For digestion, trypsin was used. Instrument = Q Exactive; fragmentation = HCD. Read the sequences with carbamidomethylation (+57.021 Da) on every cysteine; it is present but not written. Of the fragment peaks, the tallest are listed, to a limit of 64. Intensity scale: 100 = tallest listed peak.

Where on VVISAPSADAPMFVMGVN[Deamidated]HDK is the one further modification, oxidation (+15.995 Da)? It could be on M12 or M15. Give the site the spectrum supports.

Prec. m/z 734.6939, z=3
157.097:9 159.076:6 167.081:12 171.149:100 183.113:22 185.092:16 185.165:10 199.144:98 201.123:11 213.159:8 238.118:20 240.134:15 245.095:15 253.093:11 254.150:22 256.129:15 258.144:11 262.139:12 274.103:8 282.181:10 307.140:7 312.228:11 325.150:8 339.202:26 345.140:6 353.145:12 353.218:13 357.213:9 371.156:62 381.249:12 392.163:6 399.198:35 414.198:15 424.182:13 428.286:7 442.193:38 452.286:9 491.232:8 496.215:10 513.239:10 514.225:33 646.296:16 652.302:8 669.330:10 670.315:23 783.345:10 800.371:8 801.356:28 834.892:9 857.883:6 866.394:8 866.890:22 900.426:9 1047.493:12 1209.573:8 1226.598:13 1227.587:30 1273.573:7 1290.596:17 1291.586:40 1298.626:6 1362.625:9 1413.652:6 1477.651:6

VVISAPSADAPM[Oxidation]FVMGVN[Deamidated]HDK, with M12 as the site. The signal assigned to y7 at 801.356, y8 at 900.426 and y9 at 1047.493 is compatible with M12 and not with M15.

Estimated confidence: 0.90
Identified fragments:
internal-GV	157.097
internal-SA	159.076
internal-PS-H2O	167.081
a2	171.149
internal-IS-H2O	183.113
internal-PS	185.092
internal-VI-CO	185.165
b2	199.144
internal-IS	201.123
internal-VI	213.159
internal-SAP-H2O	238.118
internal-PM[Oxidation]	245.095
internal-N[Deamidated]H	253.093
internal-SAP	256.129
y2	262.139
internal-SAD	274.103
b3	312.228
internal-SADA	345.140
internal-PSAD	371.156
b4-H2O	381.249
internal-PM[Oxidation]F	392.163
y3	399.198
internal-PSADA	442.193
b5-H2O	452.286
internal-PM[Oxidation]FV	491.232
y4-H2O	496.215
y4	514.225
y11++	646.296
y6-H2O	652.302
y6	670.315
y7-H2O	783.345
y7	801.356
y16-CH4SO++	834.892
y16-H2O++	857.883
y16++	866.890
y8	900.426
y9	1047.493
y11-CH4SO	1227.587
y11-H2O	1273.573
y11	1291.586
y12-CH4SO	1298.626
y12	1362.625
y13-CH4SO	1413.652
y13	1477.651